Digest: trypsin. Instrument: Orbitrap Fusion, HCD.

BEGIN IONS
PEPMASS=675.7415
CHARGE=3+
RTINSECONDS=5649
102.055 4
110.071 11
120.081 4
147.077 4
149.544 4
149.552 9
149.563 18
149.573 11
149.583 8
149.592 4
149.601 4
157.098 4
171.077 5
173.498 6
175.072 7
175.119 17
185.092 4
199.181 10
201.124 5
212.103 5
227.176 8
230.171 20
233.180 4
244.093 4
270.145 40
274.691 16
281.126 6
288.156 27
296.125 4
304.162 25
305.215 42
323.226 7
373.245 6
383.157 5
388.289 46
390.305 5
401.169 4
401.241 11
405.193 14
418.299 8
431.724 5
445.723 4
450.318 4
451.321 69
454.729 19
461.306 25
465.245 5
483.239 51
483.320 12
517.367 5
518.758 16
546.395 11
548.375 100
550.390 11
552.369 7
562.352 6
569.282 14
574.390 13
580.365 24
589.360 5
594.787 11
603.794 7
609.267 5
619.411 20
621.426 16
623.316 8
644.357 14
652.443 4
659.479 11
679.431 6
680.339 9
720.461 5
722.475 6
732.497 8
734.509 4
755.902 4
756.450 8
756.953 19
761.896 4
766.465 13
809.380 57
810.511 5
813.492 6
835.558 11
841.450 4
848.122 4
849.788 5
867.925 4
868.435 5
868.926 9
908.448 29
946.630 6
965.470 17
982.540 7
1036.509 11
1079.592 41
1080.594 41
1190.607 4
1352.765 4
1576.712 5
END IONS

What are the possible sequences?
1. SSILIK[+304.2071]PSESVEK[+304.2071] | 99%

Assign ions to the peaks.
- 451.32: y1
- 580.37: y2
- 679.43: y3
- 766.47: y4
- 982.54: y6
- 1079.59: y7
- 756.45: y8^2
- 175.07: b2
- 288.16: b3
- 401.24: b4
- 946.63: b6
- 562.35: y2-H2O
- 270.15: b3-H2O
- 147.08: a2
- 373.25: a4
- 401.17: int(PSES)
- 659.48: int(LIK[+304.2071])
- 102.06: E immonium
- 305.22: whole tag
- 1080.59: y7+i